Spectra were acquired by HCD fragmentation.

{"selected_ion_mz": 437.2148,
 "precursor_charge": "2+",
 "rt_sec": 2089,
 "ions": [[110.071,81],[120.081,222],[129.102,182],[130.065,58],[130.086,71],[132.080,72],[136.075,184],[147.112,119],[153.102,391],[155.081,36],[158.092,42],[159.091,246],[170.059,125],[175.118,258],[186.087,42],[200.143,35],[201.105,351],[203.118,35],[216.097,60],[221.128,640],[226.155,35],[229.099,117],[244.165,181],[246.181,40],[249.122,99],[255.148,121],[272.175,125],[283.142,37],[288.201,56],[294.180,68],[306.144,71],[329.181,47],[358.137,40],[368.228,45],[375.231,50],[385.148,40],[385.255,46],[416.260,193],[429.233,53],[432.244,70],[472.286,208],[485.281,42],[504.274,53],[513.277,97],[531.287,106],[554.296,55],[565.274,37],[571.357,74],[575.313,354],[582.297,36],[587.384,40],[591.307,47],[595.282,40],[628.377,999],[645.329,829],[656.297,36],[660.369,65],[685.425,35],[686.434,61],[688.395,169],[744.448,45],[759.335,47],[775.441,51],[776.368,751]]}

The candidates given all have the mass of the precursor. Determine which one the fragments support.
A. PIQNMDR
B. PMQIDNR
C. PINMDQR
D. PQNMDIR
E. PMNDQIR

Selected: E, PMNDQIR.

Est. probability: 99%
Labelled peaks:
158.092: y1-NH3
175.118: y1
201.105: a2
229.099: b2
288.201: y2
358.137: internal-NDQ
416.260: y3
513.277: y4-H2O
531.287: y4
645.329: y5
759.335: y6-NH3
776.368: y6